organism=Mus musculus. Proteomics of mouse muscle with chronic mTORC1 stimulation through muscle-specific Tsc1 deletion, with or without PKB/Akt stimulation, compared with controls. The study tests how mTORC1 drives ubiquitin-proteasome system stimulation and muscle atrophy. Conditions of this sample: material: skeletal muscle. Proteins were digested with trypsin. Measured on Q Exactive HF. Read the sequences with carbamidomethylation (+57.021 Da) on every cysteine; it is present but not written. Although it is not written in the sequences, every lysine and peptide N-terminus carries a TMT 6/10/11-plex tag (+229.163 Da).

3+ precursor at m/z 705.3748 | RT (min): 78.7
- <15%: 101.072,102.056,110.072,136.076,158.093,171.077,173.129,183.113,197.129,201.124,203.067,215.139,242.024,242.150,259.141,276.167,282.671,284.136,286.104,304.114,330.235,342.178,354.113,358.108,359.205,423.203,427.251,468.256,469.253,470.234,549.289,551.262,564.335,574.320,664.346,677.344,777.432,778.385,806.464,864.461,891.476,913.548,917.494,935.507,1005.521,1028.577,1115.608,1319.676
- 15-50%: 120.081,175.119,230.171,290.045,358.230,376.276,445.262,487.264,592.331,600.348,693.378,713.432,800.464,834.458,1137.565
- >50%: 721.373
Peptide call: QSFELTSDLSILQM(ox)TR (confidence 0.99)
PTMs: oxidation on M14; Formula: C88[13C]4H153N22[15N]O31S; Theoretical neutral mass: 2113.0928 Da; Bond coverage: 14 of 15; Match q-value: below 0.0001; Source protein: Sarcolemmal membrane-associated protein (Slmap, Q3URD3); Position in protein: 717-732; Taxon: Mus musculus; Observed mass: 2113.103 Da; Stretches of unproven order: S7-D8
Peaks accounted for: 175.119: y1, 276.167: y2, 423.203: y3, 551.262: y4, 664.346: y5, 777.432: y6, 864.461: y7, 358.230: b1, 445.262: b2, 592.331: b3, 721.373: b4, 834.458: b5, 935.507: b6, 1137.565: b8, 158.093: y1-NH3, 259.141: y2-NH3, 359.205: y3-CH4SO, 487.264: y4-CH4SO, 600.348: y5-CH4SO, 713.432: y6-CH4SO, 800.464: y7-CH4SO, 913.548: y8-CH4SO, 1028.577: y9-CH4SO, 1115.608: y10-CH4SO, 427.251: b2-H2O, 574.320: b3-H2O, 917.494: b6-H2O, 1005.521: b7-NH3, 1319.676: b10-H2O, 330.235: a1, 564.335: a3, 693.378: a4, 806.464: a5, 173.129: internal LS-CO, 183.113: internal LS-H2O, 197.129: internal LT-H2O, 201.124: internal LS, 203.067: internal SD, 215.139: internal LT, 242.150: internal LQ, 286.104: internal TSD-H2O, 304.114: internal TSD, 101.072: imm(Q), 102.056: imm(E), 120.081: imm(F), 230.171: whole tag